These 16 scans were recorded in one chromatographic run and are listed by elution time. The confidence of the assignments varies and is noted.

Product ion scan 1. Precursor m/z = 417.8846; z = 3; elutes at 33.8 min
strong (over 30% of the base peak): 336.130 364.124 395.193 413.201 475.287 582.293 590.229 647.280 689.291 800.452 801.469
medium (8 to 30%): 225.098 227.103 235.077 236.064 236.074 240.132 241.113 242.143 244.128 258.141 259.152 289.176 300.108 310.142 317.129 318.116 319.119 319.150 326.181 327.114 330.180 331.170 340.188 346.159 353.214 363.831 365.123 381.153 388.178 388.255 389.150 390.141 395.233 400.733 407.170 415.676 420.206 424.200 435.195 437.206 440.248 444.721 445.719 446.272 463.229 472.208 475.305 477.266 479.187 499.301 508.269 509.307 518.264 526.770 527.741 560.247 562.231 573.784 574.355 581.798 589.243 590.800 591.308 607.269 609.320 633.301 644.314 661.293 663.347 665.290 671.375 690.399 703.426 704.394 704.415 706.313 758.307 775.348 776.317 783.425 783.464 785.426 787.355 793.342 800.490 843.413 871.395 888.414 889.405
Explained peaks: {"y7+": 800.452, "y4+": 475.287, "y5+": 574.355, "y7++": 400.733, "y10++": 590.800, "y3+": 388.255, "y9++": 526.770, "y10-H2O++": 581.798, "y7-NH3+": 783.425}
First choice: AQN(+0.98)HPEVSIQK
How sure: 0.80
Could also be: AQ(+0.98)NHPEVSIQK (prob. 0.15)

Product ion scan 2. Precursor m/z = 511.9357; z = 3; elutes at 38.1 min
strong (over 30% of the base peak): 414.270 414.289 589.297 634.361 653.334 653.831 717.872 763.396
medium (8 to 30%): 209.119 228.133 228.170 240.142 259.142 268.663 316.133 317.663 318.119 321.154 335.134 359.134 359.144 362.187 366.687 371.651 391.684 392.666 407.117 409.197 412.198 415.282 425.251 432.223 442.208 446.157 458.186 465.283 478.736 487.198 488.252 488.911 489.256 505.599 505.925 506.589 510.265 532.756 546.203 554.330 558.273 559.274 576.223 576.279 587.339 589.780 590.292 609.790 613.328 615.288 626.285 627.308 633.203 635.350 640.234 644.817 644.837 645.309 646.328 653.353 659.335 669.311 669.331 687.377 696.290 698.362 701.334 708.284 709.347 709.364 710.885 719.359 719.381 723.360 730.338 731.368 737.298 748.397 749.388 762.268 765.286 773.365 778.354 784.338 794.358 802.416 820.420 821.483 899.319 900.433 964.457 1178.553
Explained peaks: {"y12++": 653.831, "y6+": 634.361, "y4+": 414.270, "precursor-H2O+++": 505.925, "y8+": 820.420, "y13-NH3++": 709.347, "y11+": 1178.553, "b5-H2O++": 268.663, "b5+": 554.330, "b8-NH3++": 442.208, "y12-H2O++": 644.817, "y2-H2O+": 228.170, "y12-NH3++": 645.309, "b2+": 228.133, "y7+": 749.388, "y7-NH3++": 366.687, "y11++": 589.780, "b8+": 900.433}
First choice: VQKPTC(+57.02)AN(+0.98)GYPAVK
How sure: 0.85
Could also be: VQKPTC(+57.02)ANGYPAVK via the M+1 peak (prob. 0.05)
Molecular formula: C67H108N18O21S | Taxon: Sus scrofa

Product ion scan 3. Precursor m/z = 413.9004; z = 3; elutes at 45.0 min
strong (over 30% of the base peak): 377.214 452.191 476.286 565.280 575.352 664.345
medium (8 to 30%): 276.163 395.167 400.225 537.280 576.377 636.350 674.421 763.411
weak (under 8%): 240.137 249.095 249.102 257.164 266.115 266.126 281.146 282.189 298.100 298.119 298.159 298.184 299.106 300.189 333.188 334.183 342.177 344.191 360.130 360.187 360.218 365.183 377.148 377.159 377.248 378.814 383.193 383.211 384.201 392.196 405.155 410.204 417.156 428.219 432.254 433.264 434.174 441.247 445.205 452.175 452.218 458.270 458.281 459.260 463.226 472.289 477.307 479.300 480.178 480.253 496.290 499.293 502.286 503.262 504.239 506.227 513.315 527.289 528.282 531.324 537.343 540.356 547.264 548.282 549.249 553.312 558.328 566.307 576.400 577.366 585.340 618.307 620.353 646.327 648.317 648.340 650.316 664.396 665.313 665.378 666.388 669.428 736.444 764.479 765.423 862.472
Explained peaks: {"y4+": 476.286, "b5+": 565.280, "y5+": 575.352, "b6+": 664.345, "y3+": 377.214, "b4+": 452.191, "a5+": 537.280, "b7+": 763.411, "a6+": 636.350, "y2+": 276.163, "b3+": 395.167, "y6+": 674.421, "y3-NH3+": 360.187, "y4-H2O+": 458.270, "b6-H2O+": 646.327, "b3-H2O+": 377.159, "b5-H2O+": 547.264, "y4-NH3+": 459.260, "b2+": 266.126, "b8+": 862.472, "b2-NH3+": 249.095, "y5-NH3+": 558.328, "b4-H2O+": 434.174}
First choice: HQEGLVVVTTR via the M+1 peak
How sure: 0.99
Could also be: none in contention
Molecular formula: C53H91N17O17 | Taxon: Sus scrofa

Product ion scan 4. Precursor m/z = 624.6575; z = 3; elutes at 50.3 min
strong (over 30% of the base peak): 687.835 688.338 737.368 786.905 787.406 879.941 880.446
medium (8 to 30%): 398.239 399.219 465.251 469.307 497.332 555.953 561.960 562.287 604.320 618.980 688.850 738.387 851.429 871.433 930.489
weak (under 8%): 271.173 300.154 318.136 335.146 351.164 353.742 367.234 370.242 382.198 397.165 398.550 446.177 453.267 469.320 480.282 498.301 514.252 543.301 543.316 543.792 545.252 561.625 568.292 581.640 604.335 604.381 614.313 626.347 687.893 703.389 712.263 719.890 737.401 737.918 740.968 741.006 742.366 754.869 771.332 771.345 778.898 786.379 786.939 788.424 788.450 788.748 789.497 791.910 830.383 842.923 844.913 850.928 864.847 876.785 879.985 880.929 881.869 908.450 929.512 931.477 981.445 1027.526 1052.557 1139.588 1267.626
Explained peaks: {"y12++": 737.368, "y13++ isotope": 787.406, "y15++ isotope": 880.446, "y13++": 786.905, "y11++ isotope": 688.338, "y11++": 687.835, "y15++": 879.941, "precursor-NH3+++": 618.980, "y15-NH3++": 871.433, "b4+": 399.219, "y14++": 851.429, "y5+": 604.320, "y8++": 465.251, "b5-H2O+": 480.282, "y9++": 543.301, "y2+": 335.146, "internal VEC(+57.02)R": 545.252, "y14-NH3++": 842.923, "b3+": 300.154, "b4-NH3+": 382.198, "y6+": 703.389, "y10-H2O++": 614.313, "b5+": 498.301}
First choice: LGQ(+0.98)VVEC(+57.02)RPEVGLVC(+57.02)R
How sure: 0.95
Could also be: none in contention
Molecular formula: C78H134N24O25S2

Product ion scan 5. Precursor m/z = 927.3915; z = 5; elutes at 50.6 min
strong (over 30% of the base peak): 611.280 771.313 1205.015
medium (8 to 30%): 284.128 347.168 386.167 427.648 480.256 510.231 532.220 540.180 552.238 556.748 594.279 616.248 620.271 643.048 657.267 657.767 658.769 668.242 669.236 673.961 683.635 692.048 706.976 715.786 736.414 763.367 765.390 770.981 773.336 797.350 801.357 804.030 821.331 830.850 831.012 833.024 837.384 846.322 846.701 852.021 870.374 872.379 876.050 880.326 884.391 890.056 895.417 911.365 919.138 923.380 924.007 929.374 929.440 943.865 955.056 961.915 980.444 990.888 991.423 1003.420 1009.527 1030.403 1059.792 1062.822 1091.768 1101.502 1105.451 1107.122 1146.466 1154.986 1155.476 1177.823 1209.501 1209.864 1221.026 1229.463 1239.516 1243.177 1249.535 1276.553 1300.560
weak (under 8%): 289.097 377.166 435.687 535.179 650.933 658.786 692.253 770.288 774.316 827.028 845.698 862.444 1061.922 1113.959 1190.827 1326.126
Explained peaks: {"y6+": 771.313, "y5+": 611.280, "y4+": 510.231, "y3+": 347.168, "y8+": 1030.403, "y16++": 990.888, "b20-NH3++": 1146.466, "y11++ isotope": 657.767, "y11++": 657.267, "precursor-H2O^5": 923.380, "b22-NH3++": 1239.516, "b23++": 1276.553, "b7+": 763.367, "internal C(+57.02)TYD": 540.180, "b20++": 1154.986, "y7+": 870.374, "b24+++": 884.391, "b9++": 480.256, "b8+": 862.444, "y7++": 435.687, "b14-NH3++": 774.316}
First choice: TYRPGSTVPSDENC(+57.02)HSC(+57.02)VC(+57.02)TVSGVQC(+57.02)TYDPDAC(+57.02)VC(+57.02)TYDGR via the M+2 peak
How sure: 0.60
Could also be: TYRPGSTVPSDEN(+0.98)C(+57.02)HSC(+57.02)VC(+57.02)TVSGVQC(+57.02)TYDPDAC(+57.02)VC(+57.02)TYDGR via the M+1 peak (prob. 0.30)

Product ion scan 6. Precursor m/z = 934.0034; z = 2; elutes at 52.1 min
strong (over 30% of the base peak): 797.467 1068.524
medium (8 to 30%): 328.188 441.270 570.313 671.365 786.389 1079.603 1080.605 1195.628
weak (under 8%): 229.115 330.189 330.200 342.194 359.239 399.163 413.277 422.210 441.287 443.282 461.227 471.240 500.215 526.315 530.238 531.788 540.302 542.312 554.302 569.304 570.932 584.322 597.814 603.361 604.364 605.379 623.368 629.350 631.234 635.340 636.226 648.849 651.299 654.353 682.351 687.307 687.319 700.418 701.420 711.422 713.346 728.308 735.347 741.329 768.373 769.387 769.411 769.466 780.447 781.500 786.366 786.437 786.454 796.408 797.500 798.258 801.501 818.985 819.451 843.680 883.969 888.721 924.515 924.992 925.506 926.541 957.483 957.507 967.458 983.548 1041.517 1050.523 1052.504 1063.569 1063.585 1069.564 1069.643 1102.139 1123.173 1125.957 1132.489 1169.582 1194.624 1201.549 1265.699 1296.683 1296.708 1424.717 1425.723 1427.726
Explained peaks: {"y7+": 797.467, "b10+": 1068.524, "y10+ isotope": 1080.605, "b7+": 786.389, "y10+": 1079.603, "b3+": 328.188, "b4+": 441.270, "y11+ isotope": 1195.628, "b6+": 671.365, "b5+": 570.313, "b7-H2O+": 768.373, "y3+": 359.239, "y11+": 1194.624, "a4+": 413.277, "y14++": 769.411, "y13+ isotope": 1425.723, "b2+": 229.115, "b10-H2O+": 1050.523, "y6+ isotope": 701.420, "y6+": 700.418, "y7-NH3+": 780.447, "y5+ isotope": 604.364, "y10-NH3++": 531.788, "y11++": 597.814, "y5+": 603.361, "y10++": 540.302, "y13+": 1424.717}
First choice: VEVIETDPGQPPPFAIR via the M+2 peak
How sure: 0.99
Could also be: none in contention
Molecular formula: C85H133N21O26

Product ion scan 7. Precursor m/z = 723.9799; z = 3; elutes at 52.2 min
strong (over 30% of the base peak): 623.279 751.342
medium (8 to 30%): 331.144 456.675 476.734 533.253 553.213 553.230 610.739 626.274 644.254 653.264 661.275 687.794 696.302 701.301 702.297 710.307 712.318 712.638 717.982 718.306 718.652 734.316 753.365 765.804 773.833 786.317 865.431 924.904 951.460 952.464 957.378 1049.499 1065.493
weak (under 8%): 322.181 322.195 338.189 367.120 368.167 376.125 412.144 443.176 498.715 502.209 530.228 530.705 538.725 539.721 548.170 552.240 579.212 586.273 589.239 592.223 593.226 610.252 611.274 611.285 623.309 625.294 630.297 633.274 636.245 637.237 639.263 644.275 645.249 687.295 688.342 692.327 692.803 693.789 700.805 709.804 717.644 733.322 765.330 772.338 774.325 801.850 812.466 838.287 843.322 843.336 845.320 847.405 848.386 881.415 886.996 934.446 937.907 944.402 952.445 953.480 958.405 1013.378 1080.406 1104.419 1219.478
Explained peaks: {"y6+": 751.342, "y5+": 623.279, "b6+": 626.274, "precursor-NH3+++": 717.982, "b13++ isotope": 710.307, "b7+": 786.317, "b12-H2O++": 644.254, "b14++": 773.833, "b9+": 957.378, "b12++": 653.264, "y9+": 1065.493, "b13-NH3++": 701.301, "y8+ isotope": 952.464, "y8+": 951.460, "y9++": 533.253, "y6-NH3+": 734.316, "internal C(+57.02)GL": 331.144, "y12++": 692.327, "b13-H2O++": 700.805, "precursor-H2O+++": 717.644, "y4+": 552.240, "y6-H2O+": 733.322, "b8+": 843.322, "b13++": 709.804, "y13++": 772.338, "y15-H2O++": 848.386, "b14-NH3++": 765.330, "y7-NH3+": 847.405, "b10+": 1104.419}
First choice: GHTC(+57.02)GLC(+57.02)GNFNSIQADDFR via the M+1 peak
How sure: 0.99
Could also be: none in contention
Molecular formula: C89H133N29O31S2

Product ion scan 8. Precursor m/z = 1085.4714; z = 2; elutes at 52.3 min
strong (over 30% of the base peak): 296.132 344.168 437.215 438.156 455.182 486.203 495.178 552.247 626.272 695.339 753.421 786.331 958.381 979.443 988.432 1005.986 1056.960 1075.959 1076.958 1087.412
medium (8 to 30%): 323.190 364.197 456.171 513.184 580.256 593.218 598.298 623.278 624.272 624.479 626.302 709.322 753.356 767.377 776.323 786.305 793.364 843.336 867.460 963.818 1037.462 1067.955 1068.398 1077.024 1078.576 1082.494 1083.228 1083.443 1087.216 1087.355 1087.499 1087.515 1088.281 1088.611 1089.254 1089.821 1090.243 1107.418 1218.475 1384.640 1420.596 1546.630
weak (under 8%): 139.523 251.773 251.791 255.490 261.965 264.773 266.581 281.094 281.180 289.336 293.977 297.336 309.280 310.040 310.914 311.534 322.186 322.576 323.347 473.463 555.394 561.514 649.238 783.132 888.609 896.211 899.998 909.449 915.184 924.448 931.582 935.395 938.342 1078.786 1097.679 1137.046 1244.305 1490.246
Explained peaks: {"b6+": 626.272, "y3+": 437.215, "precursor-H2O++": 1075.959, "b10-NH3+": 1087.412, "b3+": 296.132, "b4-H2O+": 438.156, "b5-H2O+": 495.178, "y4+": 552.247, "y5+": 623.278, "b14+": 1546.630, "b5+": 513.184, "b8+": 843.336, "b11+": 1218.475, "b4+": 456.171, "b7+": 786.305, "y2+": 322.186}
First choice: GHTC(+57.02)GLC(+57.02)GNFNSIQADDFR via the M+1 peak
How sure: 0.95
Could also be: none in contention
Molecular formula: C89H133N29O31S2

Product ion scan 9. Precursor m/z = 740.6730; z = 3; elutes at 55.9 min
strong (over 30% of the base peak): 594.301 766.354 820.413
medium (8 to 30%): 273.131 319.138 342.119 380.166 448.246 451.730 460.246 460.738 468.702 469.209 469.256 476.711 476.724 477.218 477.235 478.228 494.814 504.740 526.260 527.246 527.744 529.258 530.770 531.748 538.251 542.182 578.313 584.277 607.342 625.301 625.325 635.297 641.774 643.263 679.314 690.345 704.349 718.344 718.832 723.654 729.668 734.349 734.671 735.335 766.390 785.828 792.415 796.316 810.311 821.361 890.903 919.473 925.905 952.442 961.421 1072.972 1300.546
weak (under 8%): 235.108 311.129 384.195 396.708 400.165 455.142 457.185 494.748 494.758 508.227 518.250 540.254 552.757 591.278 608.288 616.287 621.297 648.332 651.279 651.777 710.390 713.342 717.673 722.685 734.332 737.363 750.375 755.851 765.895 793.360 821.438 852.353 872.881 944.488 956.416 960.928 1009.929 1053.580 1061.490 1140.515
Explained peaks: {"y6+": 766.354, "y4+": 594.301, "b9+": 820.413, "b10+": 919.473, "precursor-NH3+++": 734.671, "y14++": 821.361, "y8++ isotope": 527.744, "y7+": 952.442, "b14-NH3++": 718.832, "b6+": 578.313, "y17++ isotope": 961.421, "b14-H2O++": 718.344, "b10++": 460.246, "a9+": 792.415, "y7++": 476.724, "y10-H2O++": 641.774, "b10-NH3++": 451.730, "y10+": 1300.546, "b11-NH3++": 531.748, "y8++": 527.246, "internal HGGQ": 380.166, "b13-H2O++": 625.301, "y17++": 960.928, "internal GDFH": 457.185, "precursor-H2O+++": 734.332, "internal DFH": 400.165, "b15++": 755.851, "y9+": 1140.515, "b11++": 540.254, "b11-H2O+": 1061.490}
First choice: ALNAAHGGQVC(+57.02)STWGDFHYK via the M+1 peak
How sure: 0.99
Could also be: none in contention
Molecular formula: C98H139N29O29S

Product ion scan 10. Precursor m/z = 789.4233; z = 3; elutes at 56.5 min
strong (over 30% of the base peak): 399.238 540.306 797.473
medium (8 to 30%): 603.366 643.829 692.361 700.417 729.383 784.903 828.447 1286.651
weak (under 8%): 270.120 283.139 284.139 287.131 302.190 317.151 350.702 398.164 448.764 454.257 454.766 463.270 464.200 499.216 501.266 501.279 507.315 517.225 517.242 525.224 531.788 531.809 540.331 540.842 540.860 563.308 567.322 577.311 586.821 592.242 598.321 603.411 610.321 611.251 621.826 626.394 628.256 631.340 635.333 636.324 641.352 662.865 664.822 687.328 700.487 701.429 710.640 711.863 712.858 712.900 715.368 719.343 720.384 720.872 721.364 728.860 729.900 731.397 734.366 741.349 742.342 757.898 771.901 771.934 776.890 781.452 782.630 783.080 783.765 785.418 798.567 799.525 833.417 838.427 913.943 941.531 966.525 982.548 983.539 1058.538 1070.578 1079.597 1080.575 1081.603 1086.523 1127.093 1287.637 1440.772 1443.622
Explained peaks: {"y7+": 797.473, "y10++": 540.306, "y7++": 399.238, "b15++": 784.903, "b8+": 828.447, "y6+": 700.417, "b12+": 1286.651, "b7+": 729.383, "b13++": 692.361, "b12++": 643.829, "y5+": 603.366, "y10+": 1079.597, "y10-NH3++": 531.788, "b16++": 833.417, "internal PGQ": 283.139, "b9+": 941.531, "b14++": 720.872, "precursor-H2O+++": 783.080, "b10+": 1070.578, "y13++": 712.858, "y9+": 982.548, "y5++": 302.190, "y8++": 463.270, "b5+": 501.266, "b11-H2O++": 577.311, "b14-H2O++": 711.863}
First choice: LSDGKVEVIETDPGQPPPFAIR via the M+1 peak
How sure: 0.99
Could also be: none in contention
Molecular formula: C106H169N27O34

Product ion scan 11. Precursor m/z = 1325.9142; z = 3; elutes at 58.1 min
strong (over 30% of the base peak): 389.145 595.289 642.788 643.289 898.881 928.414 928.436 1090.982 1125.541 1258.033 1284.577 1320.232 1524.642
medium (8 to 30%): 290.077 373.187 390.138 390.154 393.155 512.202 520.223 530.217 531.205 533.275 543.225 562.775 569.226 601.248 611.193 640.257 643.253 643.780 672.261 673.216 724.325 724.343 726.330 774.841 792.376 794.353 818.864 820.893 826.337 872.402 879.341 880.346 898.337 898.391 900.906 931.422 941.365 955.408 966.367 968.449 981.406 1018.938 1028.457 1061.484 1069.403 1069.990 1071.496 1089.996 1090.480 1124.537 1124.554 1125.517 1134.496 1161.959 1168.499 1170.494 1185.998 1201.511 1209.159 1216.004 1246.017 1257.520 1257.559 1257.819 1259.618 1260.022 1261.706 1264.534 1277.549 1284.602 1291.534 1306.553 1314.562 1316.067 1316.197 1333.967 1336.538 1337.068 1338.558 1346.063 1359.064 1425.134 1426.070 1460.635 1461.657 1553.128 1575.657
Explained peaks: {"y4+": 595.289, "y9+ isotope": 1125.541, "y10++ isotope": 643.289, "y10++": 642.788, "y7+": 928.414, "b3+": 389.145, "y10+": 1284.577, "y5+": 724.325, "y14++": 898.391, "y12++": 774.841, "b14+": 1460.635, "y9++": 562.775, "y16++": 1018.938, "b5+": 543.225, "y9+": 1124.537, "b8+": 826.337, "b2+": 290.077, "y20++": 1257.520, "internal YC(+57.02)PV": 520.223}
First choice: C(+57.02)EVPGGPESDTFAISC(+57.02)ETQIC(+57.02)STYC(+57.02)PVGFEYQER via the M+2 peak
How sure: 0.85
Could also be: anything else (prob. 0.15)
Molecular formula: C168H249N43O61S4

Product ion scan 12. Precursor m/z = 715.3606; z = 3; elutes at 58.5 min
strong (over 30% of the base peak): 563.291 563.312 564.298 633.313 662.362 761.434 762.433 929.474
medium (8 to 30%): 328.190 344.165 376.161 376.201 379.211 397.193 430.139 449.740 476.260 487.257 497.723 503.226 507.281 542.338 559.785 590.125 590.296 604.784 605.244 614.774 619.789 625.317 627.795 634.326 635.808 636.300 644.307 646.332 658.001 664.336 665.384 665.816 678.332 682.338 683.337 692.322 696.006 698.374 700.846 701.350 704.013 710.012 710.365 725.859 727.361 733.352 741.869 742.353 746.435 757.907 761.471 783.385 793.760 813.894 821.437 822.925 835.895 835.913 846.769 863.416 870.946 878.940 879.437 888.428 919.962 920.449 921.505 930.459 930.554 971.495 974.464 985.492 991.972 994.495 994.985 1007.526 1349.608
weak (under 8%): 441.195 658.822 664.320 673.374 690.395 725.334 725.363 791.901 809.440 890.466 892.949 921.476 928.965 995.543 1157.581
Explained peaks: -
First choice: none found

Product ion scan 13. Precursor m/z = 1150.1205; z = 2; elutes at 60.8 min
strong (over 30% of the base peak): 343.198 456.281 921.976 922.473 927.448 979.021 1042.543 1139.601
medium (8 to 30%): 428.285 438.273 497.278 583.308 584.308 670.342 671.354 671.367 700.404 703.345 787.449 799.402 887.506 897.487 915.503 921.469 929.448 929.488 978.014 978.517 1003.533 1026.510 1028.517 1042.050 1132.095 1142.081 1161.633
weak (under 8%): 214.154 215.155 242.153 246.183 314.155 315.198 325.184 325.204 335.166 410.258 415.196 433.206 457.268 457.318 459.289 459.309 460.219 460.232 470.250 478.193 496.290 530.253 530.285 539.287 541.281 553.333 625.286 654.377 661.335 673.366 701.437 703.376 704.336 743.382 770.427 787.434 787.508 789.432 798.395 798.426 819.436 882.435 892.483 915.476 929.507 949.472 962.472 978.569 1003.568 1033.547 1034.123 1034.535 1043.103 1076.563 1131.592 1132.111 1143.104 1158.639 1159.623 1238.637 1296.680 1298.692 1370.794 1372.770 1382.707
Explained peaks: {"b4+": 456.281, "b3+": 343.198, "y17++ 2nd isotope": 922.473, "y17++ isotope": 921.976, "y18++ 2nd isotope": 979.021, "y8+": 927.448, "y10+": 1139.601, "b8+": 915.503, "y18++ isotope": 978.517, "y9+": 1026.510, "a4+": 428.285, "y5+ isotope": 584.308, "y5+": 583.308, "b6+": 700.404, "y19++": 1042.050, "y15++": 799.402, "y18++": 978.014, "y17++": 921.469, "a8+": 887.506, "y6+": 670.342, "b8-H2O+": 897.487, "b4-H2O+": 438.273, "y13+": 1382.707, "b3-H2O+": 325.184, "b7+": 787.434, "b13+": 1370.794, "y2+": 246.183, "internal PFSQ": 460.219, "y7+": 798.395, "a3+": 315.198, "b5+": 553.333}
First choice: TIQLPFSQSGVLVEQSSSYVK via the M+2 peak
How sure: 0.99
Could also be: none in contention
Molecular formula: C103H165N25O34

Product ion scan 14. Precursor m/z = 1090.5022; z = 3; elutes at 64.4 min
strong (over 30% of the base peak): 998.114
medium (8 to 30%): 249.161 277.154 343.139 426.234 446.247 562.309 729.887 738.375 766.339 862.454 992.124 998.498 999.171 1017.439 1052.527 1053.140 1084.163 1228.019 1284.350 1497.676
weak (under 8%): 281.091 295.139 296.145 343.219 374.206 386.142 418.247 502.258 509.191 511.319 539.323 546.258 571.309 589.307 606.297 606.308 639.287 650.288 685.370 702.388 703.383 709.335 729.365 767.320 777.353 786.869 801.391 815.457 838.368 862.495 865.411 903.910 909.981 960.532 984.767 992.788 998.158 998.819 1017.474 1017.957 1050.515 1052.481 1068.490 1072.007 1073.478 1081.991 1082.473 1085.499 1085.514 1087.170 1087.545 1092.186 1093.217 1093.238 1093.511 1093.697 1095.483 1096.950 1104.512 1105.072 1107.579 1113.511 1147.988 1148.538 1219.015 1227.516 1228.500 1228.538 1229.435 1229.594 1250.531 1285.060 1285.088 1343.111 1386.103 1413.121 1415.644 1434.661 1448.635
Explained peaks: {"y26+++": 998.114, "b2+": 277.154, "precursor-H2O+++": 1084.163, "a2+": 249.161, "y6+": 766.339, "y20++ isotope": 1228.019, "y9-NH3+": 1082.473, "y27+++": 1052.481, "b8+": 815.457, "y5+": 606.308, "y20-NH3++": 1219.015, "b3+": 374.206, "y20++": 1227.516, "b9-H2O+": 960.532, "y5-NH3++": 295.139, "b7+": 702.388, "b19++": 1085.499, "b13-H2O+": 1434.661, "b5+": 502.258, "b6+": 589.307, "y7+": 865.411, "b10+": 1107.579}
First choice: LYPAGSIIYEETDLSGHC(+57.02)YYAVC(+57.02)SLAC(+57.02)R via the M+1 peak
How sure: 0.90
Could also be: none in contention
Molecular formula: C143H214N36O46S3

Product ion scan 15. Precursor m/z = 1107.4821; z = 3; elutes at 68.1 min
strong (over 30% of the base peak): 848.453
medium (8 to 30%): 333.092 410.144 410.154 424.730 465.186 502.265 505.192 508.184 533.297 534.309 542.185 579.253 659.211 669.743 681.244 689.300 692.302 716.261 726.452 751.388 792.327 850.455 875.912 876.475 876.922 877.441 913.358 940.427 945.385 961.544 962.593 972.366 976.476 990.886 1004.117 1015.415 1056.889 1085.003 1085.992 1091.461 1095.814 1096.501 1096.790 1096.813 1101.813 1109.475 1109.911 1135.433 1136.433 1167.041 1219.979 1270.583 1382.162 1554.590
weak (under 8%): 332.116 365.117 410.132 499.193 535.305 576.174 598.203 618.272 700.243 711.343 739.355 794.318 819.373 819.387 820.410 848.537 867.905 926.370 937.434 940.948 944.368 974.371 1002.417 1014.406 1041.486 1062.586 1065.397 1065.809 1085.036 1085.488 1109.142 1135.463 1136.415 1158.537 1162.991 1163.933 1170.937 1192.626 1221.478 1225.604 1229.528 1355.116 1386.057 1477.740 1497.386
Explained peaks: {"y8+": 848.453, "y5+": 533.297, "y9+": 961.544, "b9+ isotope": 1136.433, "y7+": 751.388, "b9+": 1135.433, "b6-H2O+": 681.244, "b8+": 972.366, "internal PAFSV": 502.265, "y16++": 875.912, "y17++": 940.427, "y8++": 424.730, "y15++": 819.373, "y10+": 1062.586, "b3+": 410.132, "b5+": 598.203, "y14+": 1477.740, "a8+": 944.368, "y14++": 739.355}
First choice: YDMMGTC(+57.02)LYSM(+15.99)AELC(+57.02)GNDETLPAFSVEAK via the M+1 peak
How sure: 0.90
Could also be: none in contention
Molecular formula: C140H215N33O50S5 | Taxon: Sus scrofa

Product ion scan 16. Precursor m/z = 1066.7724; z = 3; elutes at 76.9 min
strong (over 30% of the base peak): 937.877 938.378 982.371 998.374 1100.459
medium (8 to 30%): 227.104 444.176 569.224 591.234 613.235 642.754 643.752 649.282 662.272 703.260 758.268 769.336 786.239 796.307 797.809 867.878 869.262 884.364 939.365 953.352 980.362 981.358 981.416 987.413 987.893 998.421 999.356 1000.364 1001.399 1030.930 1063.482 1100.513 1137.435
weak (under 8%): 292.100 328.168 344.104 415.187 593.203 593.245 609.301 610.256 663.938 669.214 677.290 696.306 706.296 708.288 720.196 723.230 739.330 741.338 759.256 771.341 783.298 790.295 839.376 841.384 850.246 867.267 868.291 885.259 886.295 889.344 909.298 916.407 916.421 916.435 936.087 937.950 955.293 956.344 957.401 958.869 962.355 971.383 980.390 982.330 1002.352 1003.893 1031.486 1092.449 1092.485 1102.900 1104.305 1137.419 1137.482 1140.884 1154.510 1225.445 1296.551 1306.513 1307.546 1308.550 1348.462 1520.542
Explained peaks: {"y14++ isotope": 938.378, "y17++": 1100.459, "y14++": 937.877, "b8+": 998.374, "y9++": 569.224, "b8-NH3+": 981.358, "b8-H2O+": 980.362, "y12++": 796.307, "y9+": 1137.435, "internal PEVPWC(+57.02)": 769.336, "y15++": 987.413, "y10++": 642.754, "y13++": 889.344, "internal PEVPW": 609.301, "y21++": 1308.550, "y5+": 723.230, "b11-NH3+": 1306.513, "b7-H2O+": 867.267, "b5+": 669.214}
First choice: NC(+57.02)C(+57.02)FSDTIPEVPWC(+57.02)FFPMSVEDC(+57.02)HY via the M+1 peak
How sure: 0.90
Could also be: none in contention
Molecular formula: C141H193N33O43S5 | Taxon: Sus scrofa

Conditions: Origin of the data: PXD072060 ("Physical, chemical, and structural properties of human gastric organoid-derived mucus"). Species in the dataset: Homo sapiens and Sus scrofa domesticus. Proteins were digested with trypsin. The instrument was Bruker Daltonics timsTOF series.